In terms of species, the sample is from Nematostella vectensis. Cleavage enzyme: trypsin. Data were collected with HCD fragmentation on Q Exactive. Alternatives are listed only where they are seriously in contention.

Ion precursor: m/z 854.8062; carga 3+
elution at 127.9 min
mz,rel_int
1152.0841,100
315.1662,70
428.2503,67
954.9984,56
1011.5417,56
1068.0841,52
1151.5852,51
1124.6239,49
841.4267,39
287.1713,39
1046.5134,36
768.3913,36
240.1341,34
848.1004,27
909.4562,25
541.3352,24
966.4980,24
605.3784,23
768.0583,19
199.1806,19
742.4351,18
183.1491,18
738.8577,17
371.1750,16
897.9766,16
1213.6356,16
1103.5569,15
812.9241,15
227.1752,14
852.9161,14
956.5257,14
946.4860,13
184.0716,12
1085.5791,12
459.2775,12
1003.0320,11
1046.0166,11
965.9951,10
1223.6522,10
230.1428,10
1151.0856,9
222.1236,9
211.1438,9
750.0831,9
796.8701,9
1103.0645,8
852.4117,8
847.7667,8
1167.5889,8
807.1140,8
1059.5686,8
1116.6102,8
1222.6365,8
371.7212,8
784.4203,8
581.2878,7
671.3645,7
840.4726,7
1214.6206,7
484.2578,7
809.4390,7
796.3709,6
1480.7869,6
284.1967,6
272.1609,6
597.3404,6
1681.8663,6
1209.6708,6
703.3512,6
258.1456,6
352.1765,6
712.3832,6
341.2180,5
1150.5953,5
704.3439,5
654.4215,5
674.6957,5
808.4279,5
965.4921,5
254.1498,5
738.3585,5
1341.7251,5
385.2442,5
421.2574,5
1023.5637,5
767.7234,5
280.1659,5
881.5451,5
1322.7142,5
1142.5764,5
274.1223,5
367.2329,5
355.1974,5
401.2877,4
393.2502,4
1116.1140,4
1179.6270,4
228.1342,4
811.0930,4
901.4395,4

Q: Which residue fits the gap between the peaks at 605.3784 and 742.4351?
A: The step is 137.0567; histidine (H) has residue mass 137.0589 and matches it.

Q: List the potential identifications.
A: [Carbamyl]-TGILLLNLGGPEKQEDVHGFLLR
ID confidence: probable
Alternatives: n/a

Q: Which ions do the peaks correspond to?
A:
184.0716 → b2-H2O
199.1806 → internal IL-CO
227.1752 → internal IL
228.1342 → internal LN
240.1341 → internal EK-H2O
258.1456 → internal EK
284.1967 → internal GIL
287.1713 → a3
315.1662 → b3
341.2180 → internal LLN
355.1974 → internal PEK
371.7212 → y6^2
401.2877 → y3
421.2574 → y7^2
428.2503 → b4
541.3352 → b5
605.3784 → y5
654.4215 → b6
671.3645 → y11^2
742.4351 → y6
750.0831 → y20^3
784.4203 → y13^2
812.9241 → y14^2
841.4267 → y15^2
881.5451 → b8
897.9766 → y16^2
946.4860 → y17-NH3^2
954.9984 → y17^2
956.5257 → y8
1003.0320 → y18-NH3^2
1011.5417 → y18^2
1059.5686 → y19-NH3^2
1068.0841 → y19^2
1085.5791 → y9
1116.1140 → y20-NH3^2
1116.6102 → y20-NH3^2 M+1
1124.6239 → y20^2
1209.6708 → y22^2
1213.6356 → y10
1341.7251 → y11
1681.8663 → y15